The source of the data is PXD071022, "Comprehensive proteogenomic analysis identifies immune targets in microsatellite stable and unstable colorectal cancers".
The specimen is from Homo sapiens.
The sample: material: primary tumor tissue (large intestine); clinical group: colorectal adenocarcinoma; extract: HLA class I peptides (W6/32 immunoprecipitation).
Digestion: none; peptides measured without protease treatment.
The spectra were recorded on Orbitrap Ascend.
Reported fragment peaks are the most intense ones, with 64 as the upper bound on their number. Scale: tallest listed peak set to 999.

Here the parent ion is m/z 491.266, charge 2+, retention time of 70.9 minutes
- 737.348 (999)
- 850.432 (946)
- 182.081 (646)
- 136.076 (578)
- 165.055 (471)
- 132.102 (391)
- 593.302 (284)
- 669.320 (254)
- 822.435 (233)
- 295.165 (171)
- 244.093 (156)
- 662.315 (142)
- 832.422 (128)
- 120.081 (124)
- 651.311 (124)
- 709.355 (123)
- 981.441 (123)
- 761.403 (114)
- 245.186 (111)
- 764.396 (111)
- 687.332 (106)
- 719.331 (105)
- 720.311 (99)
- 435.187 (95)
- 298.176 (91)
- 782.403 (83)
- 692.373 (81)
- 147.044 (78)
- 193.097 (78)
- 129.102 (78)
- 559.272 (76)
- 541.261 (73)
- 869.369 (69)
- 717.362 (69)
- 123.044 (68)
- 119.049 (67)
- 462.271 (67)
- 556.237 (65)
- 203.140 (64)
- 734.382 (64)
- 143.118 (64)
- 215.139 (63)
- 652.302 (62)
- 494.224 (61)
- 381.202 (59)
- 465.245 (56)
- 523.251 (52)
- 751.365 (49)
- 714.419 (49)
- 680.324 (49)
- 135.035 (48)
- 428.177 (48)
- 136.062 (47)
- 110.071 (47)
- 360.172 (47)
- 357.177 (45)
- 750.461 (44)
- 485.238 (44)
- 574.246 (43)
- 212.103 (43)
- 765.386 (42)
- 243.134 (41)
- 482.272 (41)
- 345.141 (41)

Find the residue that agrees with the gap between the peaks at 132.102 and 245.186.
It works out to 113.084, which fits leucine or isoleucine (L/I) (residue mass 113.084).

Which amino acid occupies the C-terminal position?
L/I, leucine or isoleucine.

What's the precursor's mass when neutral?
980.517 Da, where the mass equals 2 times (m/z − 1.00728).

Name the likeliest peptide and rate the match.
KYSDVSGLL 0.99

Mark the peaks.
132.102 [y1+] | 136.076 [immonium Y] | 245.186 [y2+] | 360.172 [b7-H2O++] | 494.224 [b4+] | 662.315 [b6-H2O+] | 680.324 [b6+] | 709.355 [a7+] | 719.331 [b7-H2O+] | 737.348 [b7+] | 822.435 [a8+] | 832.422 [b8-H2O+] | 850.432 [b8+]

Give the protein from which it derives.
INO80 complex subunit C (INO80C, Q6PI98), residues 141 to 149.

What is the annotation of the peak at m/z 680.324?
m/z 680.324 is identified as b6+, representing the first 6 residues (KYSDVS), charge 1+.

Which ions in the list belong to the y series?
y1 and y2.